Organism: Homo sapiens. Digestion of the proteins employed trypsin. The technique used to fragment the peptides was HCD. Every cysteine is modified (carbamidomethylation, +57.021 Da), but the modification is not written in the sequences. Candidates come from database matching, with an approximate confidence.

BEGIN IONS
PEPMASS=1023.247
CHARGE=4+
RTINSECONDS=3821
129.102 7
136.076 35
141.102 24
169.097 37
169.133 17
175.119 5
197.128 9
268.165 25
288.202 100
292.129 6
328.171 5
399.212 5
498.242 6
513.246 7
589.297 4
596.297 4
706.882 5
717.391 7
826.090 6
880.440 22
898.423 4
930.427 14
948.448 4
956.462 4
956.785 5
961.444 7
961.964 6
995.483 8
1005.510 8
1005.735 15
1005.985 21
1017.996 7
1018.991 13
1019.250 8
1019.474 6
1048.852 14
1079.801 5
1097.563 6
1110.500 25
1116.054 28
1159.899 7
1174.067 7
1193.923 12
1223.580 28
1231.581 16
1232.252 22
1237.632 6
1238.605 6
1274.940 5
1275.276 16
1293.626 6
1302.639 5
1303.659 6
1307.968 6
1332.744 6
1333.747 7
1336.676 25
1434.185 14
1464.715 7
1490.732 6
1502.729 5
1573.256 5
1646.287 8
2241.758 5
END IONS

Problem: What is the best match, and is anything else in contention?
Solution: APVMNTWFYITYEKDPVLYMYQLLDDYKEGDLR
Posterior probability: 0.99

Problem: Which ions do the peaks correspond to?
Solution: immonium Y 136.076, a2 141.102, b2 169.097, internal-PV-28 169.133, y1 175.119, internal-PV 197.128, b3 268.165, y2 288.202, internal-YQ 292.129, internal-PVM 328.171, b4 399.212, y8^2+ 498.242, b5 513.246, y5 589.297, b6-18 596.297, y6 717.391, y7 880.440, b15^2+ 930.427, y23^3+ 956.462, y15^2+ 961.444, y8 995.483, y16^2+ 1017.996, parent-17^4+ 1018.991, parent-17^4+ isotope 1019.250, b17-18^2+ 1019.474, b9 1110.500, y18^2+ 1116.054, b10 1223.580, y20^2+ 1237.632, y30^3+ 1274.940, y30^3+ isotope 1275.276, y21-17^2+ 1293.626, y31^3+ 1307.968, y11 1336.676, b23^2+ 1434.185, y12 1464.715, b24^2+ 1490.732

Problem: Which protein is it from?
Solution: Spindlin-1 (SPIN1, Q9Y657), residues 159 to 191.